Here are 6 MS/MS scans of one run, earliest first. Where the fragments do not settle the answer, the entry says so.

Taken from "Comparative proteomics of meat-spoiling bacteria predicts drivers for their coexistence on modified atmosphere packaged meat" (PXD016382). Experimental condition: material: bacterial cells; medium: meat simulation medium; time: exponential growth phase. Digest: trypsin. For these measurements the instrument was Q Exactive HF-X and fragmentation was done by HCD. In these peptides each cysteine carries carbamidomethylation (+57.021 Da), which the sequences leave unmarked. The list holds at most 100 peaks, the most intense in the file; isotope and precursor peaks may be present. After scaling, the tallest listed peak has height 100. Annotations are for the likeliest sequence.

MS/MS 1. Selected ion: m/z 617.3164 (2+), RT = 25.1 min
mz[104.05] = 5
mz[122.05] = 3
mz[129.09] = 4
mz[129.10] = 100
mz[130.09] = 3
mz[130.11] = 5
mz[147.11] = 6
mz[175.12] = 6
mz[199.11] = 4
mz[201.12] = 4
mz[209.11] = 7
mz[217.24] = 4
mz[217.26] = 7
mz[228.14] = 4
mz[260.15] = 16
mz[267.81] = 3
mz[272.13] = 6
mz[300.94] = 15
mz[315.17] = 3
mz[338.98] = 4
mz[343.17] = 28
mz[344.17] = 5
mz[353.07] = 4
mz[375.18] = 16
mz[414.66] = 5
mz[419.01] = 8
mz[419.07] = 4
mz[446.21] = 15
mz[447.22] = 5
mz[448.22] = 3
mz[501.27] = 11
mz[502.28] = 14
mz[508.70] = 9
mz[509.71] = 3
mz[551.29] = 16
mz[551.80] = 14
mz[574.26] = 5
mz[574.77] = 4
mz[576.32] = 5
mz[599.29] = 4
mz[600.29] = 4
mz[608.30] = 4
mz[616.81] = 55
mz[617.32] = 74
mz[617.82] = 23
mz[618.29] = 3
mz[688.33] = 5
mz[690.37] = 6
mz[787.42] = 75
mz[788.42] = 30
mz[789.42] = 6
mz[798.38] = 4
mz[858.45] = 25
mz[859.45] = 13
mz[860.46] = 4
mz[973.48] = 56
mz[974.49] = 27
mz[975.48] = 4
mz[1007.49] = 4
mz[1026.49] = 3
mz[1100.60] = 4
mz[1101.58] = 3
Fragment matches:
104.05 M immonium
175.12 y1
201.12 int LS
228.14 int GGL
260.15 b2
315.17 int KDA
375.18 b3
446.21 b4
447.22 b4 isotope
551.29 y11^2+
551.80 y11^2+ isotope
576.32 y6
608.30 p-NH3^2+
616.81 p^2+
617.32 p^2+ isotope
617.82 p^2+ 2nd isotope
690.37 y7
787.42 y8
788.42 y8 isotope
789.42 y8 2nd isotope
858.45 y9
973.48 y10
974.49 y10 isotope
1101.58 y11
Assignment: MKDAPNSGGLSR at M+1, very strong, 99%
Explained intensity: 60%; Stretches of unproven order: S7-S11

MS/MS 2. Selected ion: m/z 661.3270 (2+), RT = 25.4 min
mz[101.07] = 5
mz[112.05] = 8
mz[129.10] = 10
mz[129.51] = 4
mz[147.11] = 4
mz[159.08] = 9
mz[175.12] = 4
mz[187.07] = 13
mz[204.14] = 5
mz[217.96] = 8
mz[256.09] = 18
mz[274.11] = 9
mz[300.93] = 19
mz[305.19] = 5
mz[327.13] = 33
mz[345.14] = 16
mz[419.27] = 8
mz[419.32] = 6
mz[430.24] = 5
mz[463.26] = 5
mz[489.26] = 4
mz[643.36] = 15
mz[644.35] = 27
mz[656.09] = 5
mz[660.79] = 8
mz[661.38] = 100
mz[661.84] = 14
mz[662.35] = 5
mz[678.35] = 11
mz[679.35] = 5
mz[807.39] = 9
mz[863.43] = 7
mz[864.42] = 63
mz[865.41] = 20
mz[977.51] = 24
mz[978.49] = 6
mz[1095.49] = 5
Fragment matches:
101.07 Q immonium
129.10 y1-H2O
147.11 y1
159.08 a2
187.07 b2
204.14 y2
256.09 b3-H2O
274.11 b3
305.19 y3
327.13 b4-H2O
345.14 b4
463.26 y5
489.26 y10^2+
678.35 y7
679.35 y7 isotope
807.39 y8
864.42 y9
977.51 y10
Assignment: GESAIGQ(+0.98)SQTGTGK, strong, 95%
Error: +17.9 ppm; Explained intensity: 47%; Stretches of unproven order: G1-E2, S8-Q9, T10-G11

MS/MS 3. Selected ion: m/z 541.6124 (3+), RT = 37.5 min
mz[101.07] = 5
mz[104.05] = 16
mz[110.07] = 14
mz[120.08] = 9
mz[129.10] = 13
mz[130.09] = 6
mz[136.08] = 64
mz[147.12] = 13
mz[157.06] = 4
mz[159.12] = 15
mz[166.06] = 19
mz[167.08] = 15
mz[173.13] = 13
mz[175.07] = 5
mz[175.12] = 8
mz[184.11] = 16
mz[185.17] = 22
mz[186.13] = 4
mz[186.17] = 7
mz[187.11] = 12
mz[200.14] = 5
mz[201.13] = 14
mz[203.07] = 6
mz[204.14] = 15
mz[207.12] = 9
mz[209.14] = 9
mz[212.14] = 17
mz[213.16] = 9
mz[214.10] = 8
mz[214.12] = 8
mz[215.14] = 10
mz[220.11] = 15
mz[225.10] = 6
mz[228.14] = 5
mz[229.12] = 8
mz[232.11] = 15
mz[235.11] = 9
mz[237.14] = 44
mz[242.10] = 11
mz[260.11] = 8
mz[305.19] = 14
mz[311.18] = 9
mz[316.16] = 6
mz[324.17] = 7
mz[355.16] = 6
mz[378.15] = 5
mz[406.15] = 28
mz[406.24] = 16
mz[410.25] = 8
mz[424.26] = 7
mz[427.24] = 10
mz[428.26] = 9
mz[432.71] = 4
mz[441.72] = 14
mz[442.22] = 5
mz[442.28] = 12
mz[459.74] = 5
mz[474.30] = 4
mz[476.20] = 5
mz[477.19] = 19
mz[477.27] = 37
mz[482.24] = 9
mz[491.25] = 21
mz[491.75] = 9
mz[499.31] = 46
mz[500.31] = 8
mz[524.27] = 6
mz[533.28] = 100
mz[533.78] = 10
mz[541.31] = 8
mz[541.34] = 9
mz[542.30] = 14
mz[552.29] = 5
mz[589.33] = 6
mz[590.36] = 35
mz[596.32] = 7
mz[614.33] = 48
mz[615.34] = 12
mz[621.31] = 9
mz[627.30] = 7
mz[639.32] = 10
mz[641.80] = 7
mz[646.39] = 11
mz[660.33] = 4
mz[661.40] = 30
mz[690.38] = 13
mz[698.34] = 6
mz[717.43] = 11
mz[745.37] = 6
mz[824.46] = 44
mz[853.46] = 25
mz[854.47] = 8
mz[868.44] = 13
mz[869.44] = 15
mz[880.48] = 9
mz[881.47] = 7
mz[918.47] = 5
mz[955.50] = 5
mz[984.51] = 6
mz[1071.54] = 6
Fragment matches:
104.05 M immonium
110.07 H immonium
175.12 y1
209.14 a2
237.14 b2
316.16 int SVE
324.17 b3
355.16 int GT(-18.01)VD
427.24 y9^2+
442.28 y4
499.31 y5
500.31 y5 isotope
552.29 b5
596.32 y6-H2O
614.33 y6
615.34 y6 isotope
621.31 b6-H2O
639.32 b6
853.46 y9
854.47 y9 isotope
984.51 y10
1071.54 y11
Assignment: VHSVESMGT(-18.01)VDGPGIR, strong, 85%
Error: +16.7 ppm; Explained intensity: 24%; Stretches of unproven order: V1-H2, V4-E5, G8-V10, P13-I15

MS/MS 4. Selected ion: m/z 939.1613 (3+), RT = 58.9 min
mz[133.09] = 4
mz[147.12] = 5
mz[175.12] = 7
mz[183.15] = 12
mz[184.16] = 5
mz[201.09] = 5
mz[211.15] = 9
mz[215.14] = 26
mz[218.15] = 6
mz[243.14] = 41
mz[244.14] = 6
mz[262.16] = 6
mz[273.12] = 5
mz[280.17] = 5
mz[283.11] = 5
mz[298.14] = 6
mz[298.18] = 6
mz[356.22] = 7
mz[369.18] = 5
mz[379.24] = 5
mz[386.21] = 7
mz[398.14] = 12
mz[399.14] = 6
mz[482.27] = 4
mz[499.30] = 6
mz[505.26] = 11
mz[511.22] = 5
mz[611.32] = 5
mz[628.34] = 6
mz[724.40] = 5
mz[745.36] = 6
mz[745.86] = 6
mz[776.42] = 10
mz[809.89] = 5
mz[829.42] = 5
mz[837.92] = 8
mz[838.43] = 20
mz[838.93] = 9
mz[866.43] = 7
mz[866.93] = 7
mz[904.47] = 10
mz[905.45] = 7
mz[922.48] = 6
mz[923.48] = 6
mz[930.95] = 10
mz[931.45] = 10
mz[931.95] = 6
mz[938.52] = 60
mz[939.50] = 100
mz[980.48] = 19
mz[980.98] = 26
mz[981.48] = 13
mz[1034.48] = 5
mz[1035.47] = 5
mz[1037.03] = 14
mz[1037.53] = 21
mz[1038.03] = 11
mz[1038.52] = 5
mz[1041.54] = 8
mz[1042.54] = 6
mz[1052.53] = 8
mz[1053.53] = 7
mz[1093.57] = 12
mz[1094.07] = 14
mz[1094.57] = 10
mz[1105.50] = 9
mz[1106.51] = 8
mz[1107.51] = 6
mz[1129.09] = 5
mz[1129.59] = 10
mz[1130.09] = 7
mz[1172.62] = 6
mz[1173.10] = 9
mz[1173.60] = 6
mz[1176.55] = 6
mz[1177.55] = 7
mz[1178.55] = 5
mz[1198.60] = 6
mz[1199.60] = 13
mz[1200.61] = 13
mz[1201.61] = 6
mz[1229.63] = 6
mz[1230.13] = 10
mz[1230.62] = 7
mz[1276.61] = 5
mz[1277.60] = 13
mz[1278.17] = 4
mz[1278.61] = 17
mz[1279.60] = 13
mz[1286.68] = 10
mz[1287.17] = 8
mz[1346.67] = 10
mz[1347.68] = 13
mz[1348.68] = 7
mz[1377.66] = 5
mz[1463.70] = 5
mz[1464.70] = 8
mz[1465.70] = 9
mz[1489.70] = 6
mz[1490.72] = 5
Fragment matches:
175.12 y1
215.14 a2
243.14 b2
244.14 b2 isotope
262.16 y2
273.12 int NSA
356.22 b3
386.21 int LNSA
505.26 y4
628.34 b6
724.40 b7-NH3
745.36 y13^2+
745.86 y13^2+ isotope
776.42 y7
809.89 y14^2+
866.43 y15^2+
866.93 y15^2+ isotope
904.47 y8
930.95 y16^2+
931.45 y16^2+ isotope
931.95 y16^2+ 2nd isotope
980.48 y17^2+
980.98 y17^2+ isotope
981.48 y17^2+ 2nd isotope
1037.03 y18^2+
1037.53 y18^2+ isotope
1038.03 y18^2+ 2nd isotope
1038.52 y18^2+ 3rd isotope
1041.54 y9
1042.54 y9 isotope
1093.57 y19^2+
1094.07 y19^2+ isotope
1094.57 y19^2+ 2nd isotope
1129.09 y20^2+
1129.59 y20^2+ isotope
1130.09 y20^2+ 2nd isotope
1229.63 y22^2+
1230.13 y22^2+ isotope
1230.62 y22^2+ 2nd isotope
1489.70 y13
Assignment: IELNSALIVELEGNNYHQGTIGWSR at M+2, very strong, 99%
Explained intensity: 41%; Stretches of unproven order: I1-E2, N4-S5, G13-Y16, G19-I21, G22-W23

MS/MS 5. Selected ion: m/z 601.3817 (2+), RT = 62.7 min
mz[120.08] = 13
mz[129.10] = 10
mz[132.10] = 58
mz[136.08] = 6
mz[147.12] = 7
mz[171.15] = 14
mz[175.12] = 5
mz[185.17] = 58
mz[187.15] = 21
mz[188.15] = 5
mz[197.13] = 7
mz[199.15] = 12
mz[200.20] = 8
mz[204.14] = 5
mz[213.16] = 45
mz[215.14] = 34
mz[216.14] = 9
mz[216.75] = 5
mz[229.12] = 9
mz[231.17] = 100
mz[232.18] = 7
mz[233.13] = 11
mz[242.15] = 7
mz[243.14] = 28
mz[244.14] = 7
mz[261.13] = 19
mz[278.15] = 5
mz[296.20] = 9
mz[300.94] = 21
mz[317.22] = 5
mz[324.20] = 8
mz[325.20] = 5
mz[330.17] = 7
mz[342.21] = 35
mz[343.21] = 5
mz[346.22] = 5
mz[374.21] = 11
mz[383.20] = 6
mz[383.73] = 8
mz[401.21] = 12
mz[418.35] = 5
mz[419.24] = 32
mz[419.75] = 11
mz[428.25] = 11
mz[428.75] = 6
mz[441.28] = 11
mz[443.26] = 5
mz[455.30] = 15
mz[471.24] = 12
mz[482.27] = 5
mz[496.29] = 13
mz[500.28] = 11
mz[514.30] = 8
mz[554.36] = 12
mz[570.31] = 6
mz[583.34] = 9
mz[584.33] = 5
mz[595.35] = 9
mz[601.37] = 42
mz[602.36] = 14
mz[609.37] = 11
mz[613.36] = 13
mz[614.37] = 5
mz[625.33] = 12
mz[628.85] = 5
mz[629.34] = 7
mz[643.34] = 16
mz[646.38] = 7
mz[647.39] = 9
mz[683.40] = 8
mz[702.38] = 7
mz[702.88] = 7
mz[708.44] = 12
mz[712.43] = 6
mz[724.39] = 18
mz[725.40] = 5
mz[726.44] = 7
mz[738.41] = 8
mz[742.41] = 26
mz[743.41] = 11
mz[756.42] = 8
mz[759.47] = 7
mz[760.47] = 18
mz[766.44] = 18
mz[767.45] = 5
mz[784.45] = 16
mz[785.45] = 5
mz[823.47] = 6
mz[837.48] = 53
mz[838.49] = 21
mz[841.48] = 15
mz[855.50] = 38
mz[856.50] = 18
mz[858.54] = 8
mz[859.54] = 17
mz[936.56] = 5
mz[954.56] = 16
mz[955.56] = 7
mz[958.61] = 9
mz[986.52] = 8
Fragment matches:
129.10 y1-H2O
147.12 y1
185.17 a2
213.16 b2
324.20 y5^2+
342.21 b3
343.21 b3 isotope
441.28 b4
554.36 b5
647.39 y5
760.47 y6
859.54 y7
936.56 b8-NH3
Assignment: VIEVLSRRTK at M+1, strong, 90%
Explained intensity: 17%; Stretches of unproven order: V1-I2, S6-T9

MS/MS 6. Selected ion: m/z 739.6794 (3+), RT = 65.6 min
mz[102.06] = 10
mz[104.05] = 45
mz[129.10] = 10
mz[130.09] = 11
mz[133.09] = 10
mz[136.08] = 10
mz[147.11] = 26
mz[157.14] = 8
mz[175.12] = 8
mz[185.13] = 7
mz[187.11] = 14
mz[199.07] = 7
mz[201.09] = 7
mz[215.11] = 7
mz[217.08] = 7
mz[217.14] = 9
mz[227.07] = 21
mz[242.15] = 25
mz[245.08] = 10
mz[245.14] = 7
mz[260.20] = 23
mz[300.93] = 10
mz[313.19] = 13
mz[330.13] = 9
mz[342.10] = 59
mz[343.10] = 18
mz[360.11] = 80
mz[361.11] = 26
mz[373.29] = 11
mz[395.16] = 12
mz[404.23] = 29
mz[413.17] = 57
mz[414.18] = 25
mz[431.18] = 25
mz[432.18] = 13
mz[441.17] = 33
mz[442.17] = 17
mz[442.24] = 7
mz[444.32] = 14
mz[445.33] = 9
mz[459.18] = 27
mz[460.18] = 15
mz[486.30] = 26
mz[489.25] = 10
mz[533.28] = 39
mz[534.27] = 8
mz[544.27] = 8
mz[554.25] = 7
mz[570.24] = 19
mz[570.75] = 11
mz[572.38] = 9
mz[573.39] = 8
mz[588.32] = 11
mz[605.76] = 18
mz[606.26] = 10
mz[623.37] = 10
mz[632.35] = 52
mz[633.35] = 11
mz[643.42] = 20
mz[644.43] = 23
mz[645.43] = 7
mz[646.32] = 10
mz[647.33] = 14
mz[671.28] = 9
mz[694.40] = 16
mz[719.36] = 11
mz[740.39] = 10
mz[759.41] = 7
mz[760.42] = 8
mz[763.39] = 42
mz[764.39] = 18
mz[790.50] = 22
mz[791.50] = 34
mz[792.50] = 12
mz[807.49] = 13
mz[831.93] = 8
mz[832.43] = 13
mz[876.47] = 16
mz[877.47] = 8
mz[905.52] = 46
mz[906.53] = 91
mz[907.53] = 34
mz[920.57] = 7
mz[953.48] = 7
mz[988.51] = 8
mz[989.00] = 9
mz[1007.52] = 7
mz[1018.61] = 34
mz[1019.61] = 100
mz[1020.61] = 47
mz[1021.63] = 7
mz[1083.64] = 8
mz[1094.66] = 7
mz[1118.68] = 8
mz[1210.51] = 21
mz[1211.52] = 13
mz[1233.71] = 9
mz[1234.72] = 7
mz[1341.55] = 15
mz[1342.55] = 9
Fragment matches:
102.06 E immonium
104.05 M immonium
175.12 y1
404.23 y4
533.28 y5
632.35 y6
633.35 y6 isotope
763.39 y7
764.39 y7 isotope
876.47 y8
1007.52 y9
1210.51 b12
1211.52 b12 isotope
1341.55 b13
1342.55 b13 isotope
Assignment: MPDLNASSVEAAMLMVEGTAR with an aluminium ion in place of three protons (+23.958 Da) (unlocalised), weak, 40%